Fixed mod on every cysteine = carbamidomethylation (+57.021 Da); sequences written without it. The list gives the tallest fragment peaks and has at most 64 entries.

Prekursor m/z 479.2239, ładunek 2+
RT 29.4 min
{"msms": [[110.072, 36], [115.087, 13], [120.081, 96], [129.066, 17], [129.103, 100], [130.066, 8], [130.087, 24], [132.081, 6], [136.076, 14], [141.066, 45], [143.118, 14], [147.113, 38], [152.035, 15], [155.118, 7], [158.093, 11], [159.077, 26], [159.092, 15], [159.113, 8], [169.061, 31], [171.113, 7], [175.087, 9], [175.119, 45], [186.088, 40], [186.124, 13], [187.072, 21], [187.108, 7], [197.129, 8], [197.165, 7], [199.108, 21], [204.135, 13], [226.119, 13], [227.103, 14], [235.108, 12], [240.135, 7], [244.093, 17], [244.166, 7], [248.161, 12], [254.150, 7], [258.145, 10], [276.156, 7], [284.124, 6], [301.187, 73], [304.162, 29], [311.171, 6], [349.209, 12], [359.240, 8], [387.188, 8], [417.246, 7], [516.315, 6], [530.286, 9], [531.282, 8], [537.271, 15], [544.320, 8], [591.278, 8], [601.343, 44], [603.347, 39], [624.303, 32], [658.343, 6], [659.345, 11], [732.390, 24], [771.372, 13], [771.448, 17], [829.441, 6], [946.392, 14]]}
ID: ADFSGMTTK (0.99)
Mods: none; Calculated monoisotopic mass: 956.4273 Da; Precursor mass error: +6.2 ppm; Bond coverage: 6 of 8; Protein match: Serpin B8 (Serpinb8, O08800); Position in protein: 297-305; Measured neutral mass: 956.433 Da; Residues the ladder does not order: A1-D2, G5-M6
Peak assignments: y1 at 147.113; y2 at 248.161; y3 at 349.209; y5 at 537.271; y6 at 624.303; y7 at 771.372; b2 at 187.072; y1-H2O at 129.103; y1-NH3 at 130.087; b2-H2O at 169.061; a2 at 159.077; imm(F) at 120.081

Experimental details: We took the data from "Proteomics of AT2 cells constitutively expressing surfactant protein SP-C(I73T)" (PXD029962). Species of origin: Mus musculus. Recorded for this sample: strain: C57BL/6J; material: isolated lung alveolar type 2 cells; genotype: Sftpc I73T knock-in (I73T/CreERT). The proteins had been digested by trypsin. MS/MS on Q Exactive HF, fragmentation by HCD.